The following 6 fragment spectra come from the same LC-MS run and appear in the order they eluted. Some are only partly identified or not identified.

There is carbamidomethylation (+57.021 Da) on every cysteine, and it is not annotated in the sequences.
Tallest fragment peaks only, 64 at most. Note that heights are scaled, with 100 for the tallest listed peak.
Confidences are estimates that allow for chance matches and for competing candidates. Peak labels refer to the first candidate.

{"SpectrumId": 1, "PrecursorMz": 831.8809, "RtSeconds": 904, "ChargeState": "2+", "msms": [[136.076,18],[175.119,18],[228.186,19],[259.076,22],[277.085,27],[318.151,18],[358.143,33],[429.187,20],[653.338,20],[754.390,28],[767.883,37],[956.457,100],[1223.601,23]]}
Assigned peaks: {"y1": 175.119, "y6": 653.338, "y7": 754.390, "y9": 956.457, "b2": 277.085, "b2-H2O": 259.076, "b3-H2O": 358.143, "b4-H2O": 429.187, "int M(+15.99)VA": 318.151}
Proposed sequence: EM(+15.99)VAM(+15.99)LSDTHQAAAR
Probability correct: 90%
Other possibilities: -
From protein: Soluble lytic murein transglycosylase SdpA (sdpA, A0A0H3C7P1)
Protein's organism: Caulobacter vibrioides

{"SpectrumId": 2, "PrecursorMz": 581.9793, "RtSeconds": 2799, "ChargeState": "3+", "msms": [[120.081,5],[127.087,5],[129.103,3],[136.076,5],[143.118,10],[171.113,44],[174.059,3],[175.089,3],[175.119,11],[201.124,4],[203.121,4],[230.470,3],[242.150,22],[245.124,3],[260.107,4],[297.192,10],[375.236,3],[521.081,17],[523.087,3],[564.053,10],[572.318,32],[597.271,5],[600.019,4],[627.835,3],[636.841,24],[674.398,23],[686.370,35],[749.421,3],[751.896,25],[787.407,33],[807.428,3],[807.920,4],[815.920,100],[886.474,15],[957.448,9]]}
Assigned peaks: {"y1": 175.119, "y3": 375.236, "y5": 674.398, "y7": 886.474, "y9^2": 572.318, "y10^2": 636.841, "y11^2": 686.370, "y12^2": 751.896, "y13^2": 787.407, "y14^2": 815.920, "b2": 171.113, "b3": 242.150, "y2-NH3": 245.124, "y10-H2O^2": 627.835, "a2": 143.118, "int IS": 201.124, "int GAM": 260.107}
Proposed sequence: IGAMVETRPDWLISR
Probability correct: 99%
Other possibilities: -
From protein: Isoleucine--tRNA ligase (ileS, Q9AAA5)
Protein's organism: Caulobacter vibrioides

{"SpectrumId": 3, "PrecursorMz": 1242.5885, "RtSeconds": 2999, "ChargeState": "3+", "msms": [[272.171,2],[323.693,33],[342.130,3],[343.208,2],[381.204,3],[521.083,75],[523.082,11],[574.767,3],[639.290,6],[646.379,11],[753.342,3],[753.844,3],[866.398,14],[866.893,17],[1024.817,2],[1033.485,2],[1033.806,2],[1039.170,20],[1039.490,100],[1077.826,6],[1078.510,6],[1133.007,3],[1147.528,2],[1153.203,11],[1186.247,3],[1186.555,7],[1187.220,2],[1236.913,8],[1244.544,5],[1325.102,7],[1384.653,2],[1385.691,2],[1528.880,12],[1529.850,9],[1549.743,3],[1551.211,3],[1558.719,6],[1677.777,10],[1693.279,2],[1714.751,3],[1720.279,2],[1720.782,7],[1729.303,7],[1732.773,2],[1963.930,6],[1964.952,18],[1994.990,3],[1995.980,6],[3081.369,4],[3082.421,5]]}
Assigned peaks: {"y2": 272.171, "y3": 343.208, "y5": 646.379, "y5^2": 323.693, "y6^2": 381.204, "y9^2": 574.767, "y10^2": 639.290, "y12^2": 753.342, "y14^2": 866.398, "b19": 1994.990, "y14-NH3": 1714.751, "y27-NH3^2": 1549.743, "y30-NH3^2": 1720.279, "parent-NH3^3": 1236.913, "y12^2+i": 753.844, "y14^2+i": 866.893, "y30-NH3^2+i": 1720.782, "b19+i": 1995.980}
Proposed sequence: GIVPEDPTLRPASEAGQFEPEVEEEEEDFRAPR
Probability correct: 90%
Other possibilities: -
From protein: Conserved hypothetical cytosolic protein (CCNA_03401, A0A0H3CET9)
Protein's organism: Caulobacter vibrioides

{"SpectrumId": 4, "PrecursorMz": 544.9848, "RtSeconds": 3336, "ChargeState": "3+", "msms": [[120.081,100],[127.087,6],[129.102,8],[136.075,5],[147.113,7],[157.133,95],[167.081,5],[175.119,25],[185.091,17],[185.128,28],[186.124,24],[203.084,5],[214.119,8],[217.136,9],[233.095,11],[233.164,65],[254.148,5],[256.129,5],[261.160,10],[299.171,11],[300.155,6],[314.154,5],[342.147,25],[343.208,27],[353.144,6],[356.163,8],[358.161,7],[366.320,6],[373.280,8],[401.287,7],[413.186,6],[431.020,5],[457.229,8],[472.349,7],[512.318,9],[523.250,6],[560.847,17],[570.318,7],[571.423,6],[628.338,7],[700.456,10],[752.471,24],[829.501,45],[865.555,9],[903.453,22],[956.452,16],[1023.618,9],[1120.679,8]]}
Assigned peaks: {"y1": 175.119, "y3": 401.287, "y6": 752.471, "y7": 865.555, "y9": 1023.618, "y9^2": 512.318, "y10": 1120.679, "y10^2": 560.847, "b2": 185.128, "b3": 299.171, "y4-NH3^2": 261.160, "a2": 157.133, "int PSA": 256.129}
Proposed sequence: ALNVDPSAITIHLIR
Probability correct: 99%
Other possibilities: -
From protein: Membrane-bound aldehyde dehydrogenase, large subunit (CCNA_02352, A0A0H3CA84)
Protein's organism: Caulobacter vibrioides
Likely co-fragmented peptide: FLEEVVLLK (2+), giving y1 147.113, y3 373.280, y4 472.349, y6 700.456, y7 829.501

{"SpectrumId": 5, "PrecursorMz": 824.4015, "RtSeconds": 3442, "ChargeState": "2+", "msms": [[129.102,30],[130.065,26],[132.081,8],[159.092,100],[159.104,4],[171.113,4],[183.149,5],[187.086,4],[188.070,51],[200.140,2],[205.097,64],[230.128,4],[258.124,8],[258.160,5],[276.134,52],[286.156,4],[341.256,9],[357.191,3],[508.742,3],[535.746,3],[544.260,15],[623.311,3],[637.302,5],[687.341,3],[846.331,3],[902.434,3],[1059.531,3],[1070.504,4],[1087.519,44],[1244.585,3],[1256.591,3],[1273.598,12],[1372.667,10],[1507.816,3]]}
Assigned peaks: {"y12": 1244.585, "y14": 1372.667, "b2": 276.134, "y1-H2O": 129.102, "y2-H2O": 200.140, "b2-H2O": 258.124}
Proposed sequence: KM(+15.99)GAPLTDDGADEIAK
Probability correct: 60%
Other possibilities: -

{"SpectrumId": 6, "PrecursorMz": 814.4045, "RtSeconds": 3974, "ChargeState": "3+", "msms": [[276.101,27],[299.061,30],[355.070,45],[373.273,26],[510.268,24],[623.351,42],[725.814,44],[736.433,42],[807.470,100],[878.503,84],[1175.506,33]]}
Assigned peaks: {"y4": 510.268, "y5": 623.351, "y6": 736.433, "y7": 807.470, "y8": 878.503, "b3": 276.101, "b14^2": 725.814}
Proposed sequence: AGM(+15.99)PAFKDDISDADLAAILTYAR
Probability correct: 90%
Other possibilities: -
From protein: Cytochrome c oxidase polypeptide II (CCNA_01144, A0A0H3C5Q4)
Protein's organism: Caulobacter vibrioides

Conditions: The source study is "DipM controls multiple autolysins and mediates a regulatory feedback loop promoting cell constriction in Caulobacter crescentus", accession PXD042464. The biological source of the sample is Caulobacter vibrioides. The sample: strain: NA1000 derivative; material: cells; extract: anti-FLAG co-immunoprecipitation after formaldehyde crosslinking. Digestion was done with trypsin. Fragmentation: HCD; instrument: Q Exactive Plus.